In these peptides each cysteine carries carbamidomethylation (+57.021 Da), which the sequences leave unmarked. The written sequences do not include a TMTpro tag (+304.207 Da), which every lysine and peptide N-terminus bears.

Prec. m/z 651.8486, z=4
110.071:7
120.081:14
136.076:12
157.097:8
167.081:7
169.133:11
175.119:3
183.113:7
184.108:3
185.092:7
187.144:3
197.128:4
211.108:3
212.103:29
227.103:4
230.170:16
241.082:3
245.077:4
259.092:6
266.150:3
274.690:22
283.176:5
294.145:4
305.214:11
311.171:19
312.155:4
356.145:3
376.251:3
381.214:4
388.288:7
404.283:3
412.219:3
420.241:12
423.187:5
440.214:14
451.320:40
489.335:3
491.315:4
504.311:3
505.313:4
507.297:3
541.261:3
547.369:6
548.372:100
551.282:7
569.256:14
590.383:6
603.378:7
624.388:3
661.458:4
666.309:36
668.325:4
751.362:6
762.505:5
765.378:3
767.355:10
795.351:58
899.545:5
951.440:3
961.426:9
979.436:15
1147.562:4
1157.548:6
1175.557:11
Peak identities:
157.097 → internal-PS-CO
167.081 → internal-PS-H2O
169.133 → internal-PV-CO
184.108 → internal-PN-CO
185.092 → internal-PS
197.128 → internal-PV
212.103 → internal-PN
227.103 → internal-EP
241.082 → internal-EE-H2O
245.077 → internal-DE
259.092 → internal-EE
274.690 → y(2)(2+)
305.214 → intact tag
311.171 → internal-VPN
381.214 → internal-PSPV
420.241 → b(1)
440.214 → internal-PNVE
451.320 → y(1)
548.372 → y(2)
551.282 → b(2)
569.256 → internal-PNVEE
661.458 → y(3)
666.309 → b(3)
668.325 → internal-PNVEEV
762.505 → y(4)
767.355 → a(4)
795.351 → b(4)
951.440 → a(6)
961.426 → b(6)-H2O
979.436 → b(6)
1147.562 → a(8)
1157.548 → b(8)-H2O
1175.557 → b(8)
Call: DMDEPSPVPNVEEVTLPK
Estimated probability: 0.99
Other possibilities: nothing close
Modified residues: only the fixed ones | Monoisotopic mass: 2603.3650 Da | Matched intensity: 75% | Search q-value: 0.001 | Source protein: SWI/SNF complex subunit SMARCC2 (SMARCC2, Q8TAQ2) | Organism: Homo sapiens | Measured neutral mass: 2603.365 Da

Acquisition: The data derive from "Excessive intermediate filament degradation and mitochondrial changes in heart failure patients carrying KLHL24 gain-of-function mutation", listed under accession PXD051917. Organism: Homo sapiens. Enzyme: trypsin. Note that the data were acquired on Orbitrap Exploris 480 with HCD fragmentation.